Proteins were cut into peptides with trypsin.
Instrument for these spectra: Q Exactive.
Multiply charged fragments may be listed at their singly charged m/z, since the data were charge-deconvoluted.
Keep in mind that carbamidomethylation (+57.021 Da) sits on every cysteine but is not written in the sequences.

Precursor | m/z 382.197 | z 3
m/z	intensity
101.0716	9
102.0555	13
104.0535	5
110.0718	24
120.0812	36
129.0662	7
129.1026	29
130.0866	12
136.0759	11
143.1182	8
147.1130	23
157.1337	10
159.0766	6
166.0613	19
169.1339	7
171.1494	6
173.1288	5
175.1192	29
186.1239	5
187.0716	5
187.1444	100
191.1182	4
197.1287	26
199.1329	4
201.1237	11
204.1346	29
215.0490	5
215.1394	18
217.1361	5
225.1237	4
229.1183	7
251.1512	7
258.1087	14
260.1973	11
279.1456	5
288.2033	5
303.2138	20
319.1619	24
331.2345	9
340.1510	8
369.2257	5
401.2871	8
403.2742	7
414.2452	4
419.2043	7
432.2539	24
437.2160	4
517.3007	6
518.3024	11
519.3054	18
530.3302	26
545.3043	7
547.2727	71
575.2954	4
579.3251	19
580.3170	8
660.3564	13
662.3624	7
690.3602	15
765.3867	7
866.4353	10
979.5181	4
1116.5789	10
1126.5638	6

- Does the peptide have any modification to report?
  Yes, record formylation on the N-terminus.

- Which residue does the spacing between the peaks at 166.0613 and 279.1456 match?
  Between the peaks lies a gap of 113.0843, matching leucine or isoleucine (L/I), for which the residue mass is 113.0841.

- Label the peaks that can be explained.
  120.0812 → Imm-F
175.1192 → y1
110.0718 → Imm-H
432.2539 → y3
303.2138 → y2
579.3251 → y4
166.0613 → b1
690.3602 → y5-H2O
102.0555 → Imm-E
866.4353 → y7
251.1512 → a2
419.2043 → b4-H2O
765.3867 → y6
279.1456 → b2
437.2160 → b4
979.5181 → y8
414.2452 → y3-H2O

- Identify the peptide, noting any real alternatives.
  [Formyl]-HLTGEFEKR
Est. probability: 90%
Next best: -

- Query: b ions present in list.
  b1, b2 and b4.

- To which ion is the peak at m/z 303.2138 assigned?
  Ion: y2. m/z: 303.2138. Corresponds to the last 2 residues (KR), charge 1+.

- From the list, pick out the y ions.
  y1, y2, y3, y4, y6, y7 and y8.